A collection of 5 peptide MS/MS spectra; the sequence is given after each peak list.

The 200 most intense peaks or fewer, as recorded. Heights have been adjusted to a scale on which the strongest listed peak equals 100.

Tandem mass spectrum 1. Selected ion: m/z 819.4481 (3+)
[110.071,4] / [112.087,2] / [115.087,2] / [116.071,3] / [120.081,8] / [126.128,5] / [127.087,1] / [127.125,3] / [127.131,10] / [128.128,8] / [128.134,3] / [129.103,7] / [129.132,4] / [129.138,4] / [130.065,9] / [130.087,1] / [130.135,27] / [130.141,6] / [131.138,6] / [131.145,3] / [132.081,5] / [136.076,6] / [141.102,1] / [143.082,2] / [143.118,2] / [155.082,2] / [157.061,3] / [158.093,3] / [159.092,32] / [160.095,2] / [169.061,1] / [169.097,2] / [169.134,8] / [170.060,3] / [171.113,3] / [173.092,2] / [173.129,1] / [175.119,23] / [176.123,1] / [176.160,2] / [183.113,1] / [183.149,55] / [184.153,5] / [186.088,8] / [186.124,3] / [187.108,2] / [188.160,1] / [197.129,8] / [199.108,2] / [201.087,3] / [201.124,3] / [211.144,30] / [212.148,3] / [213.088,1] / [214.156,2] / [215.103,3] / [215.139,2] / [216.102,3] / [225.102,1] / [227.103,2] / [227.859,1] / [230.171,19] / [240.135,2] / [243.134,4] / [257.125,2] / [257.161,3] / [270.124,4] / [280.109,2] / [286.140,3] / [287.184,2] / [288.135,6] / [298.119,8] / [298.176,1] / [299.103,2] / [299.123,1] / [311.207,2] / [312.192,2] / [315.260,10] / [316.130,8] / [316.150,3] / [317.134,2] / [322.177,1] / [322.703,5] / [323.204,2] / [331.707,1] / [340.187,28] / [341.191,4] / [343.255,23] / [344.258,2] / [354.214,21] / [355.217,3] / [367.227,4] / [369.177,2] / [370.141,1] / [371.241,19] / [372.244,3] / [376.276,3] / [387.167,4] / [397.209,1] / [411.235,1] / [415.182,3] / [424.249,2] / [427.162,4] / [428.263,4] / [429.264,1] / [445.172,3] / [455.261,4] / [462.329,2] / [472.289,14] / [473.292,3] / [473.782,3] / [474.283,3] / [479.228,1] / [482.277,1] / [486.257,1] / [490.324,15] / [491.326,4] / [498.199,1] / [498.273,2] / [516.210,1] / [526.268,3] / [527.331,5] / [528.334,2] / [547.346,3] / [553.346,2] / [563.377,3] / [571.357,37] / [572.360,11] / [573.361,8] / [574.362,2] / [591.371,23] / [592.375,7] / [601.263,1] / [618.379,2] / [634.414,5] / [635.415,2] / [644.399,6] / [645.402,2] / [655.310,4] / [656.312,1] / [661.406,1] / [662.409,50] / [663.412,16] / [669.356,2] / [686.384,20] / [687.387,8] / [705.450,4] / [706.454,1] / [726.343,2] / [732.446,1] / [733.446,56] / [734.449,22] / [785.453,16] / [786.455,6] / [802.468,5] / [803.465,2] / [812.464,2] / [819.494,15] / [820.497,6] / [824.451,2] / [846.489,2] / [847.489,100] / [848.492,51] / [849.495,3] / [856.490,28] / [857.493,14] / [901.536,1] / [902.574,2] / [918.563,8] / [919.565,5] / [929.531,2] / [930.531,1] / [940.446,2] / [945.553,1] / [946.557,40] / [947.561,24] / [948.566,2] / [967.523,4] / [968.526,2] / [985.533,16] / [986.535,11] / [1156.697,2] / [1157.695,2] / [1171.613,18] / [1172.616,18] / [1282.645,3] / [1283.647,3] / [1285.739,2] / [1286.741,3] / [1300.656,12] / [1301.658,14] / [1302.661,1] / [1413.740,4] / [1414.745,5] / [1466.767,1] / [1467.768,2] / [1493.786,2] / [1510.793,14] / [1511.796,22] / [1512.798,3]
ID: [+229.1629]-IFTAANVPIEWEAVDVTPVR
Confidence in the match: 99%
Alternative assignments: none found
Modified residues: a TMT 6/10/11-plex tag on the N-terminus; Intensity explained: 89%; Protein's organism: Drosophila melanogaster
Fragment assignments: R-NH3 immonium (112.087), internal AA-CO (115.087), F immonium (120.081), reporter ion (126.128), reporter ion (127.125), reporter ion (127.131), reporter ion (128.128), reporter ion (128.134), reporter ion (129.132), reporter ion (129.138), reporter ion (130.135), reporter ion (130.141), reporter ion (131.138), reporter ion (131.145), internal AA (143.082), internal AV-CO (143.118), internal TA-H2O (155.082), y1-NH3 (158.093), W immonium (159.092), W immonium M+1 (160.095), internal VP-CO (169.134), internal AV (171.113), internal TA (173.092), internal VT-CO (173.129), y1 (175.119), y1 M+1 (176.123), internal VT-H2O (183.113), internal PI-CO (183.149), internal PI-CO M+1 (184.153), internal AN (186.088), y3^2+ (186.124), internal VD-CO (187.108), internal VP (197.129), internal TP (199.108), internal EA (201.087), internal VT (201.124), internal PI (211.144), internal PI M+1 (212.148), internal VD (215.103), internal IE-CO (215.139), tag ion (230.171), internal IE (243.134), internal AAN (257.125), y2-NH3 (257.161), internal AVD (286.140), internal EW-CO (288.135), internal EW-H2O (298.119), internal VTP (298.176), internal EW-H2O M+1 (299.123), a1 (315.260), internal EW (316.130), internal DVT (316.150), internal EW M+1 (317.134), internal PIE-H2O (322.177), internal PIE (340.187), internal PIE M+1 (341.191), b1 (343.255), b1 M+1 (344.258), y3-NH3 (354.214), y3-NH3 M+1 (355.217), y3 (371.241), y3 M+1 (372.244), internal WEA (387.167), internal EAVD (415.182), internal EWE-H2O (427.162), internal EWE (445.172), y4-NH3 (455.261), a2 (462.329), y4 (472.289), y4 M+1 (473.292), b2 (490.324), b2 M+1 (491.326), internal EWEA (516.210), internal PIEW (526.268), y5-H2O (553.346), a3 (563.377), y5 (571.357), y5 M+1 (572.360), y5 M+2 (573.361), y5 M+3 (574.362), b3 (591.371), b3 M+1 (592.375), a4 (634.414), a4 M+1 (635.415), b4-H2O (644.399), b4-H2O M+1 (645.402), internal PIEWE (655.310), internal PIEWE M+1 (656.312), b4 (662.409), b4 M+1 (663.412), y6-NH3 (669.356), y6 (686.384), y6 M+1 (687.387), a5 (705.450), a5 M+1 (706.454), internal PIEWEA (726.343), b5 (733.446), b5 M+1 (734.449), y7 (785.453), y7 M+1 (786.455), a6 (819.494), a6 M+1 (820.497), b6 (847.489), b6 M+1 (848.492), b6 M+2 (849.495), y8 (856.490), y8 M+1 (857.493), a7 (918.563), a7 M+1 (919.565), b7-NH3 (929.531), b7-NH3 M+1 (930.531), b7 (946.557), b7 M+1 (947.561), b7 M+2 (948.566), y9-H2O (967.523), y9-H2O M+1 (968.526), y9 (985.533), y9 M+1 (986.535), b9 (1156.697), b9 M+1 (1157.695), y10 (1171.613), y10 M+1 (1172.616), y11-H2O (1282.645), y11-H2O M+1 (1283.647), b10 (1285.739), b10 M+1 (1286.741), y11 (1300.656), y11 M+1 (1301.658), y11 M+2 (1302.661), y12 (1413.740), y12 M+1 (1414.745), y13 (1510.793), y13 M+1 (1511.796), y13 M+2 (1512.798)

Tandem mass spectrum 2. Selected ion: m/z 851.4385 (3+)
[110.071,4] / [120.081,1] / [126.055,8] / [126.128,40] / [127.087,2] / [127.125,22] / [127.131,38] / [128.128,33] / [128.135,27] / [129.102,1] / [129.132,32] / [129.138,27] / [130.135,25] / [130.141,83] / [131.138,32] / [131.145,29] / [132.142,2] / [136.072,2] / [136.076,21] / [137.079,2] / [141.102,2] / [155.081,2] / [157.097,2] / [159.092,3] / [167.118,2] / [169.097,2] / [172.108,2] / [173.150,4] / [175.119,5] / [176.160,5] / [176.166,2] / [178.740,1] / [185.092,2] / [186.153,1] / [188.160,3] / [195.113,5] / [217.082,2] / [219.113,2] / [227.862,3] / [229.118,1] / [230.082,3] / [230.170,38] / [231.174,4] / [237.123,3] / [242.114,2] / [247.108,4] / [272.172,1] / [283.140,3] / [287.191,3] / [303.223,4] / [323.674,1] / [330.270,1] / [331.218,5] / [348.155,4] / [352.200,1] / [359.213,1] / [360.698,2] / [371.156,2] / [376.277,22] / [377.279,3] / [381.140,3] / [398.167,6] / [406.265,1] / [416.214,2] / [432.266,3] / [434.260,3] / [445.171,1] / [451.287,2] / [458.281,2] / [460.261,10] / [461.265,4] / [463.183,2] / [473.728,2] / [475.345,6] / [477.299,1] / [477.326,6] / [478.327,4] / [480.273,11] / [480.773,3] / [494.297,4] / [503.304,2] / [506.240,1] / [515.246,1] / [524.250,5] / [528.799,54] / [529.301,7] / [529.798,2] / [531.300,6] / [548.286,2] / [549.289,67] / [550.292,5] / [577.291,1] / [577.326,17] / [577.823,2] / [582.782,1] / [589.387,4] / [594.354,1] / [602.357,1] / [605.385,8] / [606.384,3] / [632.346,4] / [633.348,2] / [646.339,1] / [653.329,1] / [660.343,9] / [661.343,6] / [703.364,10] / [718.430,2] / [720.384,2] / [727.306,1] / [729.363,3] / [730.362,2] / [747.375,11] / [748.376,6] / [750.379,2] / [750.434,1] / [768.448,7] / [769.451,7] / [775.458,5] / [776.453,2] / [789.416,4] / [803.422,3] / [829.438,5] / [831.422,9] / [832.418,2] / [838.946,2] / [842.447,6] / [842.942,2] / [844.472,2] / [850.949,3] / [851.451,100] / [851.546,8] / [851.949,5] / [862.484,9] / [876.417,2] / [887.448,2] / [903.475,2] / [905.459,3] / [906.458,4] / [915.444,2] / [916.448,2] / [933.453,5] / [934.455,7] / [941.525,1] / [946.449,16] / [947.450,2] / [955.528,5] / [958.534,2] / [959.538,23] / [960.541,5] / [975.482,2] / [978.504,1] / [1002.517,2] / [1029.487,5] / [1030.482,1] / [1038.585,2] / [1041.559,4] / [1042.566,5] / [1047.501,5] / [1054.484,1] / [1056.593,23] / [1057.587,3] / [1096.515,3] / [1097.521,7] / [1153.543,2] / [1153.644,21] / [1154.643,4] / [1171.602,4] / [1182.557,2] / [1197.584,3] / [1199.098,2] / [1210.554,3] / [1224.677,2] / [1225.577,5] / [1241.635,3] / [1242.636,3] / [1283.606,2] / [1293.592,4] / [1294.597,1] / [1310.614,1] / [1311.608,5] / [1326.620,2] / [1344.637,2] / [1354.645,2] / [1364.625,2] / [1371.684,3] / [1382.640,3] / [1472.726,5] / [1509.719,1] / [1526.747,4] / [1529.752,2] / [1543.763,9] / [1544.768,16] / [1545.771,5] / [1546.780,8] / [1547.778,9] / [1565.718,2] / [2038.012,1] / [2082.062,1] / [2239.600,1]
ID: [+229.1629]-EVGK[+229.1629]DSLTC[+57.0215]EVENGGSLGSR
Confidence in the match: 90%
Alternative assignments: none found
Modified residues: a TMT 6/10/11-plex tag on the N-terminus, a TMT 6/10/11-plex tag on K4 and carbamidomethylation on C9; Intensity explained: 35%; Protein's organism: Drosophila melanogaster
Fragment assignments: reporter ion (126.128), reporter ion (127.125), reporter ion (127.131), reporter ion (128.128), reporter ion (128.135), reporter ion (129.132), reporter ion (129.138), reporter ion (130.135), reporter ion (130.141), reporter ion (131.138), reporter ion (131.145), reporter ion M+1 (132.142), y1 (175.119), tag ion (230.170), tag ion M+1 (231.174), a1 (331.218), b1 (359.213), b2 (458.281), b5^2+ (494.297), b7^2+ (594.354), y8-H2O (729.363), y8-H2O M+1 (730.362), y8 (747.375), y8 M+1 (748.376), b10^2+ (789.416), b11^2+ (838.946), y9 (876.417), b12^2+ (903.475), y10 (975.482), y15 (1565.718), y17 (2038.012)

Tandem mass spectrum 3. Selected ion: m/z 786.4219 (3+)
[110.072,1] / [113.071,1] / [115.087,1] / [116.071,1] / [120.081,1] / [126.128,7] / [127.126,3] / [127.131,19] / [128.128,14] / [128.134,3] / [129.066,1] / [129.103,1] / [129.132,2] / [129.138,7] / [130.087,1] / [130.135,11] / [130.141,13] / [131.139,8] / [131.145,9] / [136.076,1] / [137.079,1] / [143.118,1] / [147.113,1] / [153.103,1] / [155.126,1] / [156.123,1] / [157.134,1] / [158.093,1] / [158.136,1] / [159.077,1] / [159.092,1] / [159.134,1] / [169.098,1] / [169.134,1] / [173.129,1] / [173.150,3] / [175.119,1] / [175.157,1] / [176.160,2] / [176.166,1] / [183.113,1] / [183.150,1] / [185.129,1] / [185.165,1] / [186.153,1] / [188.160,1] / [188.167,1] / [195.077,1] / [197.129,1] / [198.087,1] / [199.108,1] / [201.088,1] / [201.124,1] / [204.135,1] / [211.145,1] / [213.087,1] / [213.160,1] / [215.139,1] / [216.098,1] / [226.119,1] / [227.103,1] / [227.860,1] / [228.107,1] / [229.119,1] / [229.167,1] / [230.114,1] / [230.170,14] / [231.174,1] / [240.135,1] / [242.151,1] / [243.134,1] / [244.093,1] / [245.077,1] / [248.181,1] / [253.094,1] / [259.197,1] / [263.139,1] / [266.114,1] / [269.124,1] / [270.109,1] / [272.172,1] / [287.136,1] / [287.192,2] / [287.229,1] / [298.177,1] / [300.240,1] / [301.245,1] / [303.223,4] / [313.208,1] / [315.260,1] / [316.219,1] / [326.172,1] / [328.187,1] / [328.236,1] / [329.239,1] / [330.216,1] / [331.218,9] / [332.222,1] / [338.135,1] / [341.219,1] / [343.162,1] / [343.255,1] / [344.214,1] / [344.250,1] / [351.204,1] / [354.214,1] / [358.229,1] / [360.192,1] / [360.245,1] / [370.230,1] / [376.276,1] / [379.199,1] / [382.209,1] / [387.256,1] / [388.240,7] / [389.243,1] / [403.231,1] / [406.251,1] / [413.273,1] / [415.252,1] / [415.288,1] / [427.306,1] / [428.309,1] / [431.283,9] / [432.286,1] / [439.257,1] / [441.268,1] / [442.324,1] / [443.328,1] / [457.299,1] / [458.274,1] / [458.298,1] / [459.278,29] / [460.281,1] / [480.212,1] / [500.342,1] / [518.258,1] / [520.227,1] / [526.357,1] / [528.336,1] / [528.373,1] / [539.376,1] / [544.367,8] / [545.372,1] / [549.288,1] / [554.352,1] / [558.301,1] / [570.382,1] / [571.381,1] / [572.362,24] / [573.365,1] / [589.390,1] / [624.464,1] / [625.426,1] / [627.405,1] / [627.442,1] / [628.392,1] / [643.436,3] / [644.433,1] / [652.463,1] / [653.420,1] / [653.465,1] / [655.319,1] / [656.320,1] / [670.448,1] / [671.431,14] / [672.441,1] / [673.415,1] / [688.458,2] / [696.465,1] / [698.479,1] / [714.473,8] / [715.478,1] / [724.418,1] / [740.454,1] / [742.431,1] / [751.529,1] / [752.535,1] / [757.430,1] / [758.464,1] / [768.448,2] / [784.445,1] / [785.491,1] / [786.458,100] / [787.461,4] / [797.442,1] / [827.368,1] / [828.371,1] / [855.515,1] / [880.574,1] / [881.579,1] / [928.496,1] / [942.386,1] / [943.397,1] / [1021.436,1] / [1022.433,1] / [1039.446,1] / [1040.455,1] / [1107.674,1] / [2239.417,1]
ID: [+229.1629]-IVPIVEPEVLPDGDHDLDR
Confidence in the match: 90%
Alternative assignments: none found
Modified residues: a TMT 6/10/11-plex tag on the N-terminus; Intensity explained: 31%
Fragment assignments: H immonium (110.072), reporter ion (126.128), reporter ion (127.126), reporter ion (127.131), reporter ion (128.128), reporter ion (128.134), reporter ion (129.132), reporter ion (129.138), reporter ion (130.135), reporter ion (130.141), reporter ion (131.139), reporter ion (131.145), y1-NH3 (158.093), y1 (175.119), tag ion (230.170), tag ion M+1 (231.174), a1 (315.260), b1 (343.255), y3 (403.231), b2 (442.324), b2 M+1 (443.328), y4 (518.258), y9^2+ (520.227), b3 (539.376), a4 (624.464), b4 (652.463), b4 M+1 (653.465), y5 (655.319), y5 M+1 (656.320), b5 (751.529), b5 M+1 (752.535), y7 (827.368), y7 M+1 (828.371), b6 (880.574), b6 M+1 (881.579), y8 (942.386), y8 M+1 (943.397), y9-H2O (1021.436), y9-H2O M+1 (1022.433), y9 (1039.446), y9 M+1 (1040.455)

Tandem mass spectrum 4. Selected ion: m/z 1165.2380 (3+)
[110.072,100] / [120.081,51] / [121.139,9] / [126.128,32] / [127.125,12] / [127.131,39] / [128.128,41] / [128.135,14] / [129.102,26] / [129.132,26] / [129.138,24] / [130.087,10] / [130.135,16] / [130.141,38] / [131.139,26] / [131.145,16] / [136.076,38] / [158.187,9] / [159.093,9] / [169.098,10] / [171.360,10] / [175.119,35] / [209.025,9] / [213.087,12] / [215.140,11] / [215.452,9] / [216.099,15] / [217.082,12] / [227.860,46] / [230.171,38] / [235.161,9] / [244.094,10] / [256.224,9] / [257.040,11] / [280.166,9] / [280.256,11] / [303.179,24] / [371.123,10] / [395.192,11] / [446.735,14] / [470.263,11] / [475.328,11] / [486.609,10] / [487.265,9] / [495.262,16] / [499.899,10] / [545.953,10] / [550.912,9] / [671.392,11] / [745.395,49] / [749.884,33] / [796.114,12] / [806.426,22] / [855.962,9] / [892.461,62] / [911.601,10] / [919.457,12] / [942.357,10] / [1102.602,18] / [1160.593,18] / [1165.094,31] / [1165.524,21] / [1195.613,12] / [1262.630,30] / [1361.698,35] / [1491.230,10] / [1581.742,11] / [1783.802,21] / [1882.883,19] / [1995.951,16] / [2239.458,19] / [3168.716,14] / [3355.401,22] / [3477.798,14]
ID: [+229.1629]-ATVEDFPLC[+57.0215]VHLVSDEYEQLSSEALEAGR
Confidence in the match: 85%
Alternative assignments: [+229.1629]-ATVEDFPLC[+57.0215]VHLVSDEYEQLSESALEAGR 5%
Modified residues: a TMT 6/10/11-plex tag on the N-terminus and carbamidomethylation on C9; Intensity explained: 63%; Protein's organism: Drosophila melanogaster
Fragment assignments, taking the likeliest candidate: H immonium (110.072), F immonium (120.081), reporter ion (126.128), reporter ion (127.125), reporter ion (127.131), reporter ion (128.128), reporter ion (128.135), reporter ion (129.132), reporter ion (129.138), reporter ion (130.135), reporter ion (130.141), reporter ion (131.139), reporter ion (131.145), Y immonium (136.076), y1 (175.119), internal SE (217.082), tag ion (230.171), y3 (303.179), b5 (745.395), b11^2+ (749.884), b12^2+ (806.426), b13^2+ (855.962), b6 (892.461), y9 (919.457), b8 (1102.602), y11 (1160.593), b9 (1262.630), b10 (1361.698), y14 (1581.742), y16 (1783.802), y17 (1882.883), y18 (1995.951)

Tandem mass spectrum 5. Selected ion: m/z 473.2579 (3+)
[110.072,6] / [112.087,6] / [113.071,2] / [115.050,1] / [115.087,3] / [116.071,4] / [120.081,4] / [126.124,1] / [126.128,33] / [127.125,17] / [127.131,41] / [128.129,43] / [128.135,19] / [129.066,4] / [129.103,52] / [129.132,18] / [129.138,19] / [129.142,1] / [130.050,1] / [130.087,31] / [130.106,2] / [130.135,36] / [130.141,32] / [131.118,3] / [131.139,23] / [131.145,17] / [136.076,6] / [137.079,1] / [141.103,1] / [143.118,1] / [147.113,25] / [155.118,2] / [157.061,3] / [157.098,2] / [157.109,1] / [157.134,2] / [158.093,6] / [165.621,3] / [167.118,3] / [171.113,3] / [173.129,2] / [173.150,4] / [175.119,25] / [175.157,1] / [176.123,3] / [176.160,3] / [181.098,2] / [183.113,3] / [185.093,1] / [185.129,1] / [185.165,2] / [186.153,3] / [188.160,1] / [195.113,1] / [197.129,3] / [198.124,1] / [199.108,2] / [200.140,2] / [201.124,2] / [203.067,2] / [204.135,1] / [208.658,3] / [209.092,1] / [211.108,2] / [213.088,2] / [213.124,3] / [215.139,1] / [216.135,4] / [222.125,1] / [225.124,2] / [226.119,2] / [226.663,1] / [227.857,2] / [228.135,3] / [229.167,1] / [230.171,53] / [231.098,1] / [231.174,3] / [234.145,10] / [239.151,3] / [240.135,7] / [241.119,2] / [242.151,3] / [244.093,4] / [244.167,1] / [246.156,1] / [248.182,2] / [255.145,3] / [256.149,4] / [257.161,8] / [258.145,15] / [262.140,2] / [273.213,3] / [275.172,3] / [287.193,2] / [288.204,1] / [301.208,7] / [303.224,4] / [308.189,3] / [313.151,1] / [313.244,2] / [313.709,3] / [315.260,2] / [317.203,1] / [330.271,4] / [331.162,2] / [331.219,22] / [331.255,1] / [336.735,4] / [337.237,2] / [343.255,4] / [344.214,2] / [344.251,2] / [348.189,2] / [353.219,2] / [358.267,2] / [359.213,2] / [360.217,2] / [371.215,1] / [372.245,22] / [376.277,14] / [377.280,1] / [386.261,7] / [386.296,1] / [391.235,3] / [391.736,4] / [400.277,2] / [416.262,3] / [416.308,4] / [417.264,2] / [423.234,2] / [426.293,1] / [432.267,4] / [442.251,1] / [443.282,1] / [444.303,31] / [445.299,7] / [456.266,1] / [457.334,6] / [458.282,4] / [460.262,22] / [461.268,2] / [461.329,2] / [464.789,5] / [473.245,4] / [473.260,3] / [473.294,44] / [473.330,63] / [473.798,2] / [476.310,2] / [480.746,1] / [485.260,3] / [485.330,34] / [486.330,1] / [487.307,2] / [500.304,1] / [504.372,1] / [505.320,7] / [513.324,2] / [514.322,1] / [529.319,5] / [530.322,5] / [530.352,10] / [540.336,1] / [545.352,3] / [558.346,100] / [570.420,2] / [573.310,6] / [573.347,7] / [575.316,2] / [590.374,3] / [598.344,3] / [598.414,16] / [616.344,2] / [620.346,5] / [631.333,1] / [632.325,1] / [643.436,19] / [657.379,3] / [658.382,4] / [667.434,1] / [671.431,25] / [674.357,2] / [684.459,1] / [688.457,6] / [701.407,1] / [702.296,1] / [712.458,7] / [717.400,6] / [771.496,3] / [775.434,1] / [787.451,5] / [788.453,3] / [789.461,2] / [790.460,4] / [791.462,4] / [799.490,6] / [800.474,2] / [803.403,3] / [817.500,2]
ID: [+229.1629]-LDDTELNGRR
Confidence in the match: 90%
Alternative assignments: none found
Modified residues: a TMT 6/10/11-plex tag on the N-terminus; Intensity explained: 33%; Protein's organism: Drosophila melanogaster
Fragment assignments: R-NH3 immonium (112.087), reporter ion (126.124), reporter ion (126.128), reporter ion (127.125), reporter ion (127.131), reporter ion (128.129), reporter ion (128.135), reporter ion (129.132), reporter ion (129.138), reporter ion (129.142), reporter ion (130.135), reporter ion (130.141), reporter ion (131.139), reporter ion (131.145), y1-H2O (157.109), y1-NH3 (158.093), y1 (175.119), y1 M+1 (176.123), tag ion (230.171), tag ion M+1 (231.174), y5^2+ (308.189), a1 (315.260), y2 (331.219), b1 (343.255), y3-NH3 (371.215), y7^2+ (423.234), b2 (458.282), precursor^3+ (473.260), y8^2+ (480.746), y4-NH3 (485.260), b3 (573.310), y5-NH3 (598.344), b4 (674.357), b5 (803.403)

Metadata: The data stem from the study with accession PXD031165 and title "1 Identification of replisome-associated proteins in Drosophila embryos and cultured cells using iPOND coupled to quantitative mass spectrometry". Sample: Drosophila melanogaster. Sample details: extract: iPOND streptavidin pull-down of EdU-labelled nascent chromatin; multiplexed conditions: EdU pulse and thymidine chase replicates. Proteins were subjected to digestion with trypsin. Fragmentation used: HCD.